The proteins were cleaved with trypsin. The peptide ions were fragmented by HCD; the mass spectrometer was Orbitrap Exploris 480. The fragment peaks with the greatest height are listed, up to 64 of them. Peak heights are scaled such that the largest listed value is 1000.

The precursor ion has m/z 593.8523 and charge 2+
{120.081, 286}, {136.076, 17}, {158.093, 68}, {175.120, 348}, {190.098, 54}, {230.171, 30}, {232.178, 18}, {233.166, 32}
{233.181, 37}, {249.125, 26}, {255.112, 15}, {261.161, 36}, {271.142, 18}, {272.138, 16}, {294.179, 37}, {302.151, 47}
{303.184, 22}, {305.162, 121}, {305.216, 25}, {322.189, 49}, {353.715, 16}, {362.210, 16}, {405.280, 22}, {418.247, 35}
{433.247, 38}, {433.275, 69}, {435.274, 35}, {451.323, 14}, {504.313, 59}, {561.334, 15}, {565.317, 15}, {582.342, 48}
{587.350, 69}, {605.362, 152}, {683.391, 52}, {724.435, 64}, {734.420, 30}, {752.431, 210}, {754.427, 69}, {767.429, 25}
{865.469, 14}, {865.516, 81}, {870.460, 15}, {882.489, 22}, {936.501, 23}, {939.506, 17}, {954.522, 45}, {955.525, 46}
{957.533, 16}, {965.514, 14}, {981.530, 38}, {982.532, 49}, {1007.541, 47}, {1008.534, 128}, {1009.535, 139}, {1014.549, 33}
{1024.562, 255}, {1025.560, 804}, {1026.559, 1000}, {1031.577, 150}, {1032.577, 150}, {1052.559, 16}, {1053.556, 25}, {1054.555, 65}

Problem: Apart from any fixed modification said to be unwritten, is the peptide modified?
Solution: Reportable modification: yes; a TMTpro tag on the N-terminus.

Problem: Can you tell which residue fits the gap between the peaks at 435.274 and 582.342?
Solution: The match is phenylalanine (F): gap 147.068, residue mass 147.068.

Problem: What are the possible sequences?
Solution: (tmtpro)-QATFLFR
Match confidence: 0.99
Alternative assignments: -

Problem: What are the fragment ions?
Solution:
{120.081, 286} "immonium F", {136.076, 17} "unassigned", {158.093, 68} "y1-NH3", {175.120, 348} "y1", {190.098, 54} "unassigned", {230.171, 30} "unassigned", {232.178, 18} "unassigned", {233.166, 32} "unassigned"
{233.181, 37} "unassigned", {249.125, 26} "unassigned", {255.112, 15} "unassigned", {261.161, 36} "unassigned", {271.142, 18} "unassigned", {272.138, 16} "unassigned", {294.179, 37} "unassigned", {302.151, 47} "unassigned"
{303.184, 22} "unassigned", {305.162, 121} "y2-NH3", {305.216, 25} "whole tag", {322.189, 49} "y2", {353.715, 16} "unassigned", {362.210, 16} "internal TFL", {405.280, 22} "a1", {418.247, 35} "y3-NH3"
{433.247, 38} "internal ATFL", {433.275, 69} "b1", {435.274, 35} "y3", {451.323, 14} "unassigned", {504.313, 59} "b2", {561.334, 15} "unassigned", {565.317, 15} "y4-NH3", {582.342, 48} "y4"
{587.350, 69} "b3-H2O", {605.362, 152} "b3", {683.391, 52} "y5", {724.435, 64} "a4", {734.420, 30} "b4-H2O", {752.431, 210} "b4", {754.427, 69} "y6", {767.429, 25} "unassigned"
{865.469, 14} "unassigned", {865.516, 81} "b5", {870.460, 15} "unassigned", {882.489, 22} "unassigned", {936.501, 23} "unassigned", {939.506, 17} "unassigned", {954.522, 45} "unassigned", {955.525, 46} "unassigned"
{957.533, 16} "unassigned", {965.514, 14} "unassigned", {981.530, 38} "unassigned", {982.532, 49} "unassigned", {1007.541, 47} "unassigned", {1008.534, 128} "unassigned", {1009.535, 139} "unassigned", {1014.549, 33} "unassigned"
{1024.562, 255} "unassigned", {1025.560, 804} "unassigned", {1026.559, 1000} "unassigned", {1031.577, 150} "unassigned", {1032.577, 150} "unassigned", {1052.559, 16} "unassigned", {1053.556, 25} "unassigned", {1054.555, 65} "unassigned"

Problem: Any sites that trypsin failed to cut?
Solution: It has none.

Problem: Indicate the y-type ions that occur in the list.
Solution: y1, y2, y3, y4, y5 and y6.

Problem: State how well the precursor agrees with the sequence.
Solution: Theoretical m/z = 593.8488, thus error = +5.9 ppm.